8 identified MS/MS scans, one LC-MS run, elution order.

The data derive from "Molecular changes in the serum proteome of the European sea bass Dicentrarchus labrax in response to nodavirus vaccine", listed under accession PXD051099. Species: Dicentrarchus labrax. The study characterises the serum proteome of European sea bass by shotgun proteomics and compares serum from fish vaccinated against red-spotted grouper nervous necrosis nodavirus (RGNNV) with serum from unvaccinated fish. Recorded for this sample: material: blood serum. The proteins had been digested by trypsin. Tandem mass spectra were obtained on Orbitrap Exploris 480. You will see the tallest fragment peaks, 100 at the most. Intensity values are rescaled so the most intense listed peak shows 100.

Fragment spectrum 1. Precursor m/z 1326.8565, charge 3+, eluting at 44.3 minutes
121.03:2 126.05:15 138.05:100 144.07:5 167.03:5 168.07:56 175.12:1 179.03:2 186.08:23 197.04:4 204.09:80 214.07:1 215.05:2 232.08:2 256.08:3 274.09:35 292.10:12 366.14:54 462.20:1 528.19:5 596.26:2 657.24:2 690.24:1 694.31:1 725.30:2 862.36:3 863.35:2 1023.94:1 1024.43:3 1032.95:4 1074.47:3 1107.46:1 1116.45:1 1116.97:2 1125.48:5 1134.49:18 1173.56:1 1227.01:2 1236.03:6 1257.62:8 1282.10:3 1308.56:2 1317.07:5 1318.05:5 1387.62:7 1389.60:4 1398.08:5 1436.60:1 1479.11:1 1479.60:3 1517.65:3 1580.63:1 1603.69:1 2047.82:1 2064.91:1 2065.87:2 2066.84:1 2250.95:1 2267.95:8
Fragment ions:
175.12	y1
596.26	y4
725.30	y5
862.36	y6
1387.62	y11
694.31	y11^2
1603.69	y13
462.20	b4
138.05	oxonium HexNAc fragment
144.07	oxonium HexNAc fragment
168.07	oxonium HexNAc-2H2O
186.08	oxonium HexNAc-H2O
204.09	oxonium HexNAc
274.09	oxonium NeuAc-H2O
292.10	oxonium NeuAc
366.14	oxonium HexHexNAc
528.19	oxonium Hex2HexNAc
657.24	oxonium HexHexNAcNeuAc
1032.95	Y0^2
1134.49	Y1^2
1236.03	Y2^2
1398.08	Y4^2
1479.11	Y5^2
2267.95	Y1
1479.60	Y5^2 isotope
Peptide: EFNASEPNSNLHENFC(cam)R, carrying an N-glycan of composition HexNAc4Hex5NeuAc1 (+1913.677 Da) at an undetermined site
Reliability: 0.90

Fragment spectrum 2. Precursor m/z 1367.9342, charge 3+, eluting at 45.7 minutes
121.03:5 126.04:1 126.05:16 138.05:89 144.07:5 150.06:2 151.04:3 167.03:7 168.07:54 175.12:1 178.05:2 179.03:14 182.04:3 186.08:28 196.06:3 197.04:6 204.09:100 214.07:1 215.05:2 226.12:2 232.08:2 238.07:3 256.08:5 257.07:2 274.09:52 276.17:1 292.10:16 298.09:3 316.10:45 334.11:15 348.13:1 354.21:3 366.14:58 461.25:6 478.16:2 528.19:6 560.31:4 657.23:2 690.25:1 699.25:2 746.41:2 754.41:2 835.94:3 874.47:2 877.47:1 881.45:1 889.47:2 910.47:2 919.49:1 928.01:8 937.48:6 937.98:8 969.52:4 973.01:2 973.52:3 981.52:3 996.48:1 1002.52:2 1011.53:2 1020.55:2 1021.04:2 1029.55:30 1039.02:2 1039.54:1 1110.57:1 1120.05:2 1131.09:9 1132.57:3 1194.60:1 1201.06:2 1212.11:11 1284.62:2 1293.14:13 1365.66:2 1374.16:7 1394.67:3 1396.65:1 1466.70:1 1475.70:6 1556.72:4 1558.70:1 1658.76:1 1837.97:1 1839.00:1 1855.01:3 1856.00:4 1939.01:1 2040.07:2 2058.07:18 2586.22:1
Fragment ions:
175.12	y1
276.17	y2
461.25	y4
560.31	y5
746.41	y7
874.47	y8
835.94	y15^2
754.41	b7
138.05	oxonium HexNAc fragment
144.07	oxonium HexNAc fragment
168.07	oxonium HexNAc-2H2O
186.08	oxonium HexNAc-H2O
204.09	oxonium HexNAc
274.09	oxonium NeuAc-H2O
292.10	oxonium NeuAc
366.14	oxonium HexHexNAc
528.19	oxonium Hex2HexNAc
657.23	oxonium HexHexNAcNeuAc
928.01	Y0^2
1029.55	Y1^2
1131.09	Y2^2
1212.11	Y3^2
1293.14	Y4^2
1374.16	Y5^2
1855.01	Y0
2058.07	Y1
226.12	PQ internal
354.21	PQK internal
1856.00	Y0 isotope
Peptide: LAPQKTDLN(HexNAc5Hex4NeuAc2)QSVVGQTR isolated at M+1
Reliability: 0.90

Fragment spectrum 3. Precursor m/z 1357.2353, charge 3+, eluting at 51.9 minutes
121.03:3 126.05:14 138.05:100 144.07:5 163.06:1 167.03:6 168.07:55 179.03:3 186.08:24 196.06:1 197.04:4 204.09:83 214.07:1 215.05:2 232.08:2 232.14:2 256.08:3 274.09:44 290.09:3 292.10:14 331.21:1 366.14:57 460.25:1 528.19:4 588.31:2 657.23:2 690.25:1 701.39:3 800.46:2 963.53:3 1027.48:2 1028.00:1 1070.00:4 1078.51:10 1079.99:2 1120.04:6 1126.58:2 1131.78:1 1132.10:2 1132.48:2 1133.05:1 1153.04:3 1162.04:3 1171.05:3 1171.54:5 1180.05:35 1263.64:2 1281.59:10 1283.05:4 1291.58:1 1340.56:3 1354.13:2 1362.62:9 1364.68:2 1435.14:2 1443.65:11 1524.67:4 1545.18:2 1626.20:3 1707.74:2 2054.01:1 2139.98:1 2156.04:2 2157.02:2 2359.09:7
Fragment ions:
232.14	y2
331.21	y3
460.25	y4
588.31	y5
701.39	y6
800.46	y7
963.53	y8
1126.58	y9
1263.64	y10
1364.68	y11
138.05	oxonium HexNAc fragment
144.07	oxonium HexNAc fragment
168.07	oxonium HexNAc-2H2O
186.08	oxonium HexNAc-H2O
204.09	oxonium HexNAc
274.09	oxonium NeuAc-H2O
292.10	oxonium NeuAc
366.14	oxonium HexHexNAc
528.19	oxonium Hex2HexNAc
657.23	oxonium HexHexNAcNeuAc
1078.51	Y0^2
1180.05	Y1^2
1281.59	Y2^2
1362.62	Y3^2
1443.65	Y4^2
1524.67	Y5^2
2156.04	Y0
2359.09	Y1
Peptide: FNQN(HexNAc4Hex5NeuAc1)SSNTHYYVLQEVGR
Reliability: 0.90

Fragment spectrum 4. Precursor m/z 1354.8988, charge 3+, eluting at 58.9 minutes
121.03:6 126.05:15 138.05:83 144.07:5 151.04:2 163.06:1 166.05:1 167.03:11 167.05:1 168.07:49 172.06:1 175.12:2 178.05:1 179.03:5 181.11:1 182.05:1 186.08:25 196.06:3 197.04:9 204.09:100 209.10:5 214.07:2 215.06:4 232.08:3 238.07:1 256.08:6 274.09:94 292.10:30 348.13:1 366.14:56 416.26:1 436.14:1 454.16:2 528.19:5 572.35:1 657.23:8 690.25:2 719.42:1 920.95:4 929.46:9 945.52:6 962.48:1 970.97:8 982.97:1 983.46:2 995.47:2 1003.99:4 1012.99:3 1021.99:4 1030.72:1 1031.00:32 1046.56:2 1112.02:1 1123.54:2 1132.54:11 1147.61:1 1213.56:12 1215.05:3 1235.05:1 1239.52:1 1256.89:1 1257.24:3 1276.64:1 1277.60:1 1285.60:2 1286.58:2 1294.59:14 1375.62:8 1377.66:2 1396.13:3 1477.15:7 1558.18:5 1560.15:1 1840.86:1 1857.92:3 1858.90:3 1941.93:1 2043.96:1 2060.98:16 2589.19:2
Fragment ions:
175.12	y1
416.26	y3
572.35	y5
719.42	y6
945.52	y8
1046.56	y9
1147.61	y10
1276.64	y11
209.10	b2
181.11	a2
138.05	oxonium HexNAc fragment
144.07	oxonium HexNAc fragment
168.07	oxonium HexNAc-2H2O
186.08	oxonium HexNAc-H2O
204.09	oxonium HexNAc
274.09	oxonium NeuAc-H2O
292.10	oxonium NeuAc
366.14	oxonium HexHexNAc
528.19	oxonium Hex2HexNAc
657.23	oxonium HexHexNAcNeuAc
929.46	Y0^2
1031.00	Y1^2
1132.54	Y2^2
1213.56	Y3^2
1294.59	Y4^2
1375.62	Y5^2
1857.92	Y0
2060.98	Y1
Peptide: HAAN(HexNAc4Hex5NeuAc2)STETTPEFGVLQR
Reliability: 0.90

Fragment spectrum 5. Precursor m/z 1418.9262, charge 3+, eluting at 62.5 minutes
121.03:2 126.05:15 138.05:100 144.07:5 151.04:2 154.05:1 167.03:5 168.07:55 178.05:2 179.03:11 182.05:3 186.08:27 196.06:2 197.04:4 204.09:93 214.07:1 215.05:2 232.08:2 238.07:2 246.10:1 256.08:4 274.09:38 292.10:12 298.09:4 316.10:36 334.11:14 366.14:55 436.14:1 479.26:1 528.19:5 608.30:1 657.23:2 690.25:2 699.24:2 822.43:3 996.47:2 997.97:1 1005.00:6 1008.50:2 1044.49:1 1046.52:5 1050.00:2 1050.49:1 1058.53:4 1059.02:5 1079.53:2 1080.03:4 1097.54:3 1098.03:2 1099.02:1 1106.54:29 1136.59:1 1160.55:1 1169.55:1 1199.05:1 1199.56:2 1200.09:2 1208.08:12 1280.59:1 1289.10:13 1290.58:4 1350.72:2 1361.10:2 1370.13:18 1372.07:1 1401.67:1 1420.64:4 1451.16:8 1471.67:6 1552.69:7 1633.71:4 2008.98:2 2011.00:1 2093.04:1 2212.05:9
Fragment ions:
479.26	y4
608.30	y5
822.43	y7
1008.50	y9
1136.59	y10
1350.72	y12
1401.67	b13
1169.55	b11-H2O
138.05	oxonium HexNAc fragment
144.07	oxonium HexNAc fragment
168.07	oxonium HexNAc-2H2O
186.08	oxonium HexNAc-H2O
204.09	oxonium HexNAc
274.09	oxonium NeuAc-H2O
292.10	oxonium NeuAc
366.14	oxonium HexHexNAc
528.19	oxonium Hex2HexNAc
657.23	oxonium HexHexNAcNeuAc
1005.00	Y0^2
1106.54	Y1^2
1208.08	Y2^2
1289.10	Y3^2
1370.13	Y4^2
1451.16	Y5^2
2008.98	Y0
2212.05	Y1
Peptide: KDEGN(HexNAc5Hex4NeuAc2)DTLKADTIENAFK
Reliability: 0.90

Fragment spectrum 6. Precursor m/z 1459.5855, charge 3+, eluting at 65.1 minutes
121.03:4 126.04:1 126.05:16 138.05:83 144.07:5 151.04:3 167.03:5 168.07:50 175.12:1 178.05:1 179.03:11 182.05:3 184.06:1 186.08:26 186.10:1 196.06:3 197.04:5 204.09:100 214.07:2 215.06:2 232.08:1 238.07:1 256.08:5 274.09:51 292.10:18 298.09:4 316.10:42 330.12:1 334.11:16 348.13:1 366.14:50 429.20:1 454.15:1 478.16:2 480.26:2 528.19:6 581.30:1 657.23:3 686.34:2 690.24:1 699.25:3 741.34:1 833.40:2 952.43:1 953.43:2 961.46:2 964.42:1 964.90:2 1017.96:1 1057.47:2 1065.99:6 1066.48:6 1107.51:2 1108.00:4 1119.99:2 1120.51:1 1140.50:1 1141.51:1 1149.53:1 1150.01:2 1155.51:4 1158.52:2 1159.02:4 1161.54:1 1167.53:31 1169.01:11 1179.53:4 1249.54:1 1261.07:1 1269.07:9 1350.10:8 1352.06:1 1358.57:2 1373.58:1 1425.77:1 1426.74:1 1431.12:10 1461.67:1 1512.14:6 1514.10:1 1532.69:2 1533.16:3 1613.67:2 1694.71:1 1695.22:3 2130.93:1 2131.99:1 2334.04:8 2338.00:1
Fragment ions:
175.12	y1
480.26	y4
581.30	y5
741.34	y6
952.43	y8
429.20	b4
686.34	b6
833.40	b7
961.46	b8
1179.53	b10
138.05	oxonium HexNAc fragment
144.07	oxonium HexNAc fragment
168.07	oxonium HexNAc-2H2O
186.08	oxonium HexNAc-H2O
204.09	oxonium HexNAc
274.09	oxonium NeuAc-H2O
292.10	oxonium NeuAc
366.14	oxonium HexHexNAc
528.19	oxonium Hex2HexNAc
657.23	oxonium HexHexNAcNeuAc
1065.99	Y0^2
1167.53	Y1^2
1269.07	Y2^2
1350.10	Y3^2
1431.12	Y4^2
1512.14	Y5^2
2334.04	Y1
Peptide: AVEEKEFQSMPN(HexNAc5Hex4NeuAc2)C(cam)TSAFR
Reliability: 0.90

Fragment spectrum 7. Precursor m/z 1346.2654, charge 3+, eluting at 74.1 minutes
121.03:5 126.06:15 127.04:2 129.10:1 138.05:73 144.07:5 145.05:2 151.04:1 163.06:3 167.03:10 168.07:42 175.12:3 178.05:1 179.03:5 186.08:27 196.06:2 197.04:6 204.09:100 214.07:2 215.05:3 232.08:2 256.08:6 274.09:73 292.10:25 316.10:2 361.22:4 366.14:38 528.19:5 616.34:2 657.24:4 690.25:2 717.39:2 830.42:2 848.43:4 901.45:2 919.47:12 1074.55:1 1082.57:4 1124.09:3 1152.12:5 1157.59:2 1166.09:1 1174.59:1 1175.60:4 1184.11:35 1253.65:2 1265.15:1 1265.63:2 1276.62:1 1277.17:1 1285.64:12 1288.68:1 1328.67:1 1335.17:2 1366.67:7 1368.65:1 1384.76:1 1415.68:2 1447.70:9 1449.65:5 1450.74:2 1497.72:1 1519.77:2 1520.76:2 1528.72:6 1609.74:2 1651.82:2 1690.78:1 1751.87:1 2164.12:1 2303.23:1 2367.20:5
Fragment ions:
175.12	y1
361.22	y3
616.34	b5
717.39	b6
848.43	b7
919.47	b8
1174.59	b11
830.42	b7-H2O
901.45	b8-H2O
138.05	oxonium HexNAc fragment
144.07	oxonium HexNAc fragment
168.07	oxonium HexNAc-2H2O
186.08	oxonium HexNAc-H2O
204.09	oxonium HexNAc
274.09	oxonium NeuAc-H2O
292.10	oxonium NeuAc
366.14	oxonium HexHexNAc
528.19	oxonium Hex2HexNAc
657.24	oxonium HexHexNAcNeuAc
1082.57	Y0^2
1184.11	Y1^2
1285.64	Y2^2
1366.67	Y3^2
1447.70	Y4^2
1528.72	Y5^2
2164.12	Y0
2367.20	Y1
Peptide: KTLSWTMAPSALGVM(ox)N(HexNAc3Hex6NeuAc1)VSVR
Reliability: 0.90

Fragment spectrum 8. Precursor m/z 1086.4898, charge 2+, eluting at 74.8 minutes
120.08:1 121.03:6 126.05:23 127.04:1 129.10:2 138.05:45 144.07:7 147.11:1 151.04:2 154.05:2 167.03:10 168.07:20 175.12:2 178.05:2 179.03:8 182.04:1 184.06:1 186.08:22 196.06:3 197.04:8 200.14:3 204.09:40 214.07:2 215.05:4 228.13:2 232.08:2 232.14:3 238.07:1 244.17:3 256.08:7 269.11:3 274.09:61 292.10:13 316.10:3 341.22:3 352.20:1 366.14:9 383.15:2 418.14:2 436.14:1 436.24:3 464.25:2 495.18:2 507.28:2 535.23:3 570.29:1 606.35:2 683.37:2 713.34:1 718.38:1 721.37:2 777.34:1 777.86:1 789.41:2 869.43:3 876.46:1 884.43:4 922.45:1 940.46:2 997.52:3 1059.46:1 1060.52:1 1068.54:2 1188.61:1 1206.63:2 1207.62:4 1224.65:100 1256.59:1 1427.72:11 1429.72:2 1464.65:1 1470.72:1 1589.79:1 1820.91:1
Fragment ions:
147.11	y1
436.24	y4
507.28	y5
606.35	y6
721.37	y7
884.43	y8
997.52	y9
228.13	b2
341.22	b3
718.38	b6
789.41	b7
129.10	y1-H2O
1060.52	b10-H2O
200.14	a2
138.05	oxonium HexNAc fragment
144.07	oxonium HexNAc fragment
168.07	oxonium HexNAc-2H2O
186.08	oxonium HexNAc-H2O
204.09	oxonium HexNAc
274.09	oxonium NeuAc-H2O
292.10	oxonium NeuAc
366.14	oxonium HexHexNAc
1224.65	Y0
1427.72	Y1
Peptide: NLLYDVASTTK + O-linked sugar of composition HexNAc1Hex1NeuAc2 (+947.323 Da) (site open)
Reliability: 0.90